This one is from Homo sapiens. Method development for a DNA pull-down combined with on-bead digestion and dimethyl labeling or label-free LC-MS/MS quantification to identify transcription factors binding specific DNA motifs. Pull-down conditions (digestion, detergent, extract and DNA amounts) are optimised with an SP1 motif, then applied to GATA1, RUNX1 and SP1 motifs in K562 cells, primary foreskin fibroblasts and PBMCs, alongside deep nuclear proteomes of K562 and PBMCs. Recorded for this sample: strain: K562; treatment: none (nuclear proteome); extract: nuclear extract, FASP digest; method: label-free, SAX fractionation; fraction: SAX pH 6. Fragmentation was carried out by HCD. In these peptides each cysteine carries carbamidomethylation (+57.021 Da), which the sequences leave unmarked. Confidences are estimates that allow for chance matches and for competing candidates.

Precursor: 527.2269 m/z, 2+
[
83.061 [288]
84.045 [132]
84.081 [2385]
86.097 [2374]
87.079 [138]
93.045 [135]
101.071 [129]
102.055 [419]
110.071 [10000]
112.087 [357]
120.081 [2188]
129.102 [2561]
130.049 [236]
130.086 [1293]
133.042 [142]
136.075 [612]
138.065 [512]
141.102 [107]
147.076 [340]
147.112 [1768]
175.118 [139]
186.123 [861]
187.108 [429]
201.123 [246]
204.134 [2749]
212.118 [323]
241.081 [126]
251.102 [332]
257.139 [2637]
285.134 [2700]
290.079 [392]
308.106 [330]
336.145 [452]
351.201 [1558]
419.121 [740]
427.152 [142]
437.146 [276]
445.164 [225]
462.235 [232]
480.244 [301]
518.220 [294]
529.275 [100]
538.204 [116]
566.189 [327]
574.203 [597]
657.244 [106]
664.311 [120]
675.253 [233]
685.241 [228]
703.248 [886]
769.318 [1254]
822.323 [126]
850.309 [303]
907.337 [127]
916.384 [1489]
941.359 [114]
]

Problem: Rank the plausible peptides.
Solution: HFCEEFGK
Est. probability: 0.99

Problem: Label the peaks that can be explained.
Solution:
* 110.071 = imm. H
* 204.134 = y2
* 285.134 = b2
* 257.139 = a2
* 129.102 = y1-H2O
* 84.081 = imm. K-NH3
* 120.081 = imm. F
* 147.112 = y1
* 351.201 = y3
* 916.384 = y7
* 130.086 = y1-NH3
* 769.318 = y6
* 703.248 = b5
* 186.123 = y2-H2O
* 419.121 = int(CEE)
* 574.203 = b4
* 187.108 = y2-NH3
* 102.055 = imm. E
* 290.079 = int(CE)
* 308.106 = int(FC)
* 566.189 = int(FCEE)
* 850.309 = b6
* 480.244 = y4
* 518.220 = precursor-H2O++
* 437.146 = int(FCE)
* 675.253 = a5
* 462.235 = y4-H2O
* 685.241 = b5-H2O
* 445.164 = b3
* 427.152 = b3-H2O
* 133.042 = imm. C(cam)
* 84.045 = imm. E-H2O
* 907.337 = b7
* 822.323 = a6

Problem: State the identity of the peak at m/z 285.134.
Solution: m/z 285.134 represents b2, namely the first 2 residues (HF), charge 1+.

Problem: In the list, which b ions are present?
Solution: b2, b3, b4, b5, b6 and b7.